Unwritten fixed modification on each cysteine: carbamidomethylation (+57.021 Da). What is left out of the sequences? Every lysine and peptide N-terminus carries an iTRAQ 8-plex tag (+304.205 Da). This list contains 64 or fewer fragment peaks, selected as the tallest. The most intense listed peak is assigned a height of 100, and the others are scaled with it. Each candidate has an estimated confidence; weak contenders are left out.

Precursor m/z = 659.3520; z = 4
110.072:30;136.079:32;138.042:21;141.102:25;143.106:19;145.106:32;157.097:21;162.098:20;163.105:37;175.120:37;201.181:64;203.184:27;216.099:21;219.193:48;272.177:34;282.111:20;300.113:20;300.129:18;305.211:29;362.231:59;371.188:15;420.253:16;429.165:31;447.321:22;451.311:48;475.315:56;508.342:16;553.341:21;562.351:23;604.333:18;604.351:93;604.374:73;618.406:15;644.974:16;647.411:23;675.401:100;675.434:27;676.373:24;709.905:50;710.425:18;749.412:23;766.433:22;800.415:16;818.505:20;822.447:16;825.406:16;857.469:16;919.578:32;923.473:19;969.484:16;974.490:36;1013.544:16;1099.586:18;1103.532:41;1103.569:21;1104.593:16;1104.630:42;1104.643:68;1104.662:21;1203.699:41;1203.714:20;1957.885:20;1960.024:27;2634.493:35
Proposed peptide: GIEAPSDELTNVGQTNKPR - very high
Chemical formula: C98[13C]14H188N32[15N]2O38 | Calculated mass: 2633.4234 Da | Precursor mass error: -16.9 ppm | Intensity explained: 39% | Backbone bonds with an ion: 12 of 18 | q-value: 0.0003 | Protein match: Golgin-84 (Ahy_A05g023250, A0A445D2T1) | Measured neutral mass: 2633.379 Da
Annotated peaks: 175.120 [y1], 272.177 [y2], 818.505 [y4], 919.578 [y5], 1104.643 [y7], 1203.714 [y8], 709.905 [y10^2+], 766.433 [y11^2+], 1960.024 [y15], 362.231 [b1], 475.315 [b2], 604.351 [b3], 675.401 [b4], 1103.569 [b8], 822.447 [y12-NH3^2+], 923.473 [y14-NH3^2+], 447.321 [a2], 429.165 [PSDE internal], 305.211 [tag ion]

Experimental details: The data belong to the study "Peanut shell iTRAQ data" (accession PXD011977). The sample was prepared from Arachis hypogaea. The sample: run type: fraction series; material: shell; extract: high-pH reversed-phase peptide fraction; itraq channels: mixed treatment conditions. Protease: trypsin. For these measurements the instrument was TripleTOF 5600.